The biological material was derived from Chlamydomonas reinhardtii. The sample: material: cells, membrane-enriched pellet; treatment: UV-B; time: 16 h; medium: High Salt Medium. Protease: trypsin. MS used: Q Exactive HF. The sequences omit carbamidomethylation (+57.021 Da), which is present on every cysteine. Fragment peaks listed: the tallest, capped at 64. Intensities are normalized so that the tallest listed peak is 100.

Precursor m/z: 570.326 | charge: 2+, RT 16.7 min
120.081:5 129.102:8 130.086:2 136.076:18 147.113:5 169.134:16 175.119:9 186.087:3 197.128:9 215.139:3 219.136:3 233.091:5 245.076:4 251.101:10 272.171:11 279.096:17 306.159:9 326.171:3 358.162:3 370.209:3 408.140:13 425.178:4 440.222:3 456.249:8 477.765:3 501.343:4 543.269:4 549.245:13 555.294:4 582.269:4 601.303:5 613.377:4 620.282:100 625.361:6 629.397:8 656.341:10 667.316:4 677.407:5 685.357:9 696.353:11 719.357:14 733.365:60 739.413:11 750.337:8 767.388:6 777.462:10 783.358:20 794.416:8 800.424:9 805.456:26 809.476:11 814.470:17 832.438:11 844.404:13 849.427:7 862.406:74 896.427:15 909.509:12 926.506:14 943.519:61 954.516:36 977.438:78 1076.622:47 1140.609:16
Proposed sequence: PVENAGAQLIK [firm]
Mods: none; Molecular formula: C50H86N14O16; Bond coverage: 5 of 10; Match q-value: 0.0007; Order taken from the database: P1-V2, N4-A5, G6-A7, Q8-I10
Fragment matches: 147.113: y1 +K; 501.343: y4 +QLI; 629.397: y6 +GA; 814.470: y8 +NA; 943.519: y9 +E; 197.128: b2 +PV; 326.171: b3 +E; 129.102: y1-H2O; 130.086: y1-NH3; 750.337: b8-NH3; 169.134: a2